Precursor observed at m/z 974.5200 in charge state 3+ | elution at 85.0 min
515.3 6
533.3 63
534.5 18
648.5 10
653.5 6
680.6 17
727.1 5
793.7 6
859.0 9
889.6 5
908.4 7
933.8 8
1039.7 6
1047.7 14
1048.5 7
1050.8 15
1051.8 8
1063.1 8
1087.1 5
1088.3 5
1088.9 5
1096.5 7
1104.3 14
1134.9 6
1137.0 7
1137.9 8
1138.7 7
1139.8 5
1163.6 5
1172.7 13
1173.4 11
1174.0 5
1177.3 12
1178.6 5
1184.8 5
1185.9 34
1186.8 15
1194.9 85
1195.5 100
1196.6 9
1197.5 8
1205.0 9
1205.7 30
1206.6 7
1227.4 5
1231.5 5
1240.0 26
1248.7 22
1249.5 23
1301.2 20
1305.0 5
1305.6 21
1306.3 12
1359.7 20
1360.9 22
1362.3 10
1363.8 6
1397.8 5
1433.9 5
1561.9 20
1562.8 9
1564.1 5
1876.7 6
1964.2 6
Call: TPILSPQRPLTTQQPQSGTLKDPDSSK isolated at M+1 (leaning, 65%); or TPILSPQRPLTTQQ[Deamidated]PQSGTLKDPDSSK (doubtful, 5%); or TPILSPQ[Deamidated]RPLTTQQPQSGTLKDPDSSK (doubtful, 5%)
Measured neutral mass: 2920.538 Da (M+1 peak)
Peak annotations (best match): 533.3 -> y5 | 648.5 -> y6 | 889.6 -> y8 | 1047.7 -> y10 | 1359.7 -> y13 | 680.6 -> y13^2 | 859.0 -> y16^2 | 1248.7 -> y23^2 | 908.4 -> y25^3 | 653.5 -> b12^2 | 1433.9 -> b13 | 1561.9 -> b14 | 1194.9 -> b22^2 | 1301.2 -> b24^2 | 515.3 -> y5-H2O | 1240.0 -> y23-H2O^2 | 1185.9 -> b22-H2O^2 | 1205.0 -> y22^2 or b11 | 1305.6 -> y24^2 or b12 | 534.5 -> y5+i | 1048.5 -> y10+i | 1562.8 -> b14+i

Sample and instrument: Species: Bos taurus. Experimental condition: material: brain cortex; health: healthy; treatment: aged (16-24 years). Peptides were produced with trypsin as the protease. Precursors were fragmented using CID; instrument: LTQ Orbitrap. MS2 resolution: low (0.5 m/z tolerance).